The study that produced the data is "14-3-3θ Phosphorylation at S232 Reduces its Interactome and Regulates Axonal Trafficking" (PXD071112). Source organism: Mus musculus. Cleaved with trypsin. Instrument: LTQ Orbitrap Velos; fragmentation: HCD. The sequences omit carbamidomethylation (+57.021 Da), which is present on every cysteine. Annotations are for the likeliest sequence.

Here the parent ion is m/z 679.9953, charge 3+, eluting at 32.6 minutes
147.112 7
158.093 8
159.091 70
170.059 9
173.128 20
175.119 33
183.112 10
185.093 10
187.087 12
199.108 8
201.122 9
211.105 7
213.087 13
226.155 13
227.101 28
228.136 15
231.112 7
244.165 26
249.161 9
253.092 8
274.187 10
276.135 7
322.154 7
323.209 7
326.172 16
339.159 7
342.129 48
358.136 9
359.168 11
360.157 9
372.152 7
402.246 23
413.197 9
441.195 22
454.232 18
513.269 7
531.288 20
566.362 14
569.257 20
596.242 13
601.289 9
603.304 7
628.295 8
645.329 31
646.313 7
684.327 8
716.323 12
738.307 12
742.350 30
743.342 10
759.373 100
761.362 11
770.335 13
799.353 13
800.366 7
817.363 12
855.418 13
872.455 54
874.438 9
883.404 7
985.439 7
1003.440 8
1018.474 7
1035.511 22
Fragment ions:
759.373  y6
159.091  imm(W)
872.455  y7
342.129  b3
175.119  y1
645.329  y5
742.350  y6-17
227.101  int PE
402.246  y3
1035.511  y8
441.195  b4
569.257  b5
531.288  y4
454.232  int PEVQ
326.172  int PEV
213.087  b2
799.353  b7-18
855.418  y7-17
716.323  b6
817.363  b7
185.093  a2
274.187  y2
358.136  int NNE
158.093  y1-17
628.295  y5-17
199.108  int PE-28
1003.440  b8
985.439  b8-18
513.269  y4-18
372.152  int NEQ
276.135  int QF
Likeliest peptide: DPEVQFTWYINNEQVR 0.99
Modifications: none | Formula: C92H132N24O29 | Theoretical neutral mass: 2036.9592 Da | Precursor error: +2.4 ppm | Share of listed intensity explained: 67% | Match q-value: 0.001 | Peptide ends: one end was not made by the enzyme | Stretches of unproven order: D1-P2